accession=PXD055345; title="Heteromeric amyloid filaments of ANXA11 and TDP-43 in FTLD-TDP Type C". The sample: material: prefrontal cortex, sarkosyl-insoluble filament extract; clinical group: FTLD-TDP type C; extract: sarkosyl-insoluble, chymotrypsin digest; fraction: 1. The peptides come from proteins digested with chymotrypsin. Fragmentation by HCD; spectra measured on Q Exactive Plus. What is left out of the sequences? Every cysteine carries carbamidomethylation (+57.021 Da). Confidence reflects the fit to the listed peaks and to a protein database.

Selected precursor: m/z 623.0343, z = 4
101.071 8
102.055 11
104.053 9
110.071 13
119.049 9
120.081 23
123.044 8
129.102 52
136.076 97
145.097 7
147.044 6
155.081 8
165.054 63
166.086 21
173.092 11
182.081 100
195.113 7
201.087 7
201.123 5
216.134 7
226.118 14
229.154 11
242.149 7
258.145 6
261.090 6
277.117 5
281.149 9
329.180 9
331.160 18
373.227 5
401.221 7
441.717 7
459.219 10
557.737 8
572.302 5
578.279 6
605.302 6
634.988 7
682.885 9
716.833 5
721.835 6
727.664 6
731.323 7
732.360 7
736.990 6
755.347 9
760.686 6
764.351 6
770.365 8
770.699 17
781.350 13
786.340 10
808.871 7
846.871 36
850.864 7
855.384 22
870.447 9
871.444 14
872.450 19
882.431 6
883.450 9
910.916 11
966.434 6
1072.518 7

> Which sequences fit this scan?
KSN(deam)GALSTEEREEEMKQMEVY
Posterior probability: 0.98

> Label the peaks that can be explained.
- 101.071: Q immonium
- 102.055: E immonium
- 104.053: M immonium
- 136.076: Y immonium
- 166.086: b3 2+
- 182.081: y1
- 216.134: b2
- 242.149: int. GAL
- 281.149: y2
- 329.180: int. GALS
- 331.160: b3
- 459.219: b5
- 572.302: b6
- 716.833: b13 2+
- 736.990: b19 3+
- 781.350: b14 2+
- 846.871: b15 2+
- 910.916: b16 2+
- 966.434: b17-NH3 2+